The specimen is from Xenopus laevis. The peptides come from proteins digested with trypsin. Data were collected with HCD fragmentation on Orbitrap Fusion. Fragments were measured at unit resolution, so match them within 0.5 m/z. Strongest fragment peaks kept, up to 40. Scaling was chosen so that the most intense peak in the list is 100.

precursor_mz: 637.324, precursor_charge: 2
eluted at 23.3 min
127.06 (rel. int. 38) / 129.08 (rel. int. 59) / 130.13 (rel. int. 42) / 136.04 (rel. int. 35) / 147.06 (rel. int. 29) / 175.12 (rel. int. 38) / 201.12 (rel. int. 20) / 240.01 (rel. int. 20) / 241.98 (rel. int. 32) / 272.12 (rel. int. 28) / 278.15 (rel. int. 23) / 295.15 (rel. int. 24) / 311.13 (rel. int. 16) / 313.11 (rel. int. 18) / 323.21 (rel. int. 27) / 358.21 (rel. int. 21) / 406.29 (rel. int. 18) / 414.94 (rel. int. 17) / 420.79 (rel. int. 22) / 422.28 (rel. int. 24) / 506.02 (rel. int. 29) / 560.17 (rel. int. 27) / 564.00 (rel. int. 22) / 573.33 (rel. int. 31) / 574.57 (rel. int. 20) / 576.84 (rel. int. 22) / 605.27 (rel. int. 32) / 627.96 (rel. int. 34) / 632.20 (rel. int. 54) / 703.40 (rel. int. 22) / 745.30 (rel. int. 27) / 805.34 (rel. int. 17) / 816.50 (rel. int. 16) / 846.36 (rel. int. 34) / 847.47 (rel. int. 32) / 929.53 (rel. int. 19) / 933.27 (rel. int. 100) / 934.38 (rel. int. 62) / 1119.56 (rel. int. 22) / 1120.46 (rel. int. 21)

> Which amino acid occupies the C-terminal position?
R = arginine.

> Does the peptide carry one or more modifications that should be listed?
None.

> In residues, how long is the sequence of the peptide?
Number of residues: 13.

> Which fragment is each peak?
* 127.06 = a2
* 175.12 = y1
* 241.98 = b3
* 272.12 = y2
* 313.11 = a4
* 323.21 = b4-H2O
* 560.17 = y11(2+)
* 627.96 = parent-H2O(2+)
* 632.20 = y6
* 745.30 = y7
* 846.36 = y8
* 933.27 = y9
* 934.38 = y9 iso1
* 1119.56 = y11

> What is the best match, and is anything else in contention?
1. GPSVSTISGSEPR | 99%